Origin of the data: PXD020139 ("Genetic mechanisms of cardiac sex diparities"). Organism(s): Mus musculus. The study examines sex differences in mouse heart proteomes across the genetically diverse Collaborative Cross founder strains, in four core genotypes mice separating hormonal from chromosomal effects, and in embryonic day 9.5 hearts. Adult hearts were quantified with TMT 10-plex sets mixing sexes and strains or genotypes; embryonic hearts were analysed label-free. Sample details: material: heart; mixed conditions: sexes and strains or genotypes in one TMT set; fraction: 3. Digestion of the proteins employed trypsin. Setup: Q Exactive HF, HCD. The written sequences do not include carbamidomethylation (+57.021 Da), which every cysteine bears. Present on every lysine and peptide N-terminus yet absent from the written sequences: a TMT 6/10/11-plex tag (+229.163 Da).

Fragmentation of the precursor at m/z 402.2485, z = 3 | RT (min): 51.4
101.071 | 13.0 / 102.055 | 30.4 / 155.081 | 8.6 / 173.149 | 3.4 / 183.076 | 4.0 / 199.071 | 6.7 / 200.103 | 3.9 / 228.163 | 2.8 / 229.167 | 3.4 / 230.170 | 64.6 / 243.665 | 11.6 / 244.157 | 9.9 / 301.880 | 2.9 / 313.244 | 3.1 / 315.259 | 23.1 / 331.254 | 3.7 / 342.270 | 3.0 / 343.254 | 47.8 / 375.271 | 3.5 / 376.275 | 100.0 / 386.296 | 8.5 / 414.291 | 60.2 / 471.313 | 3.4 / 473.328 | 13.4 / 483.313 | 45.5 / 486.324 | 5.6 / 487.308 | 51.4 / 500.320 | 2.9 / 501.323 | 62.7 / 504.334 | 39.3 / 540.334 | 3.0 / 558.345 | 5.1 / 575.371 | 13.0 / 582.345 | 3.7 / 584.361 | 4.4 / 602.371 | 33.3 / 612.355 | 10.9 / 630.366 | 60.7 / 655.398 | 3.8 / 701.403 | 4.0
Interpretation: IASEAQK
Estimated confidence: 65%
Alternatives: LASEAQK [35%]
Annotated peaks for the leading candidate: 101.071 is Q immonium, 102.055 is E immonium, 200.103 is internal AQ, 230.170 is cleaved tag, 244.157 is y2-NH3^2, 315.259 is a1, 343.254 is b1, 376.275 is y1, 386.296 is a2, 414.291 is b2, 473.328 is a3, 483.313 is b3-H2O, 486.324 is y2-H2O, 487.308 is y2-NH3, 501.323 is b3, 504.334 is y2, 558.345 is y3-NH3, 575.371 is y3, 602.371 is a4, 612.355 is b4-H2O, 630.366 is b4, 701.403 is b5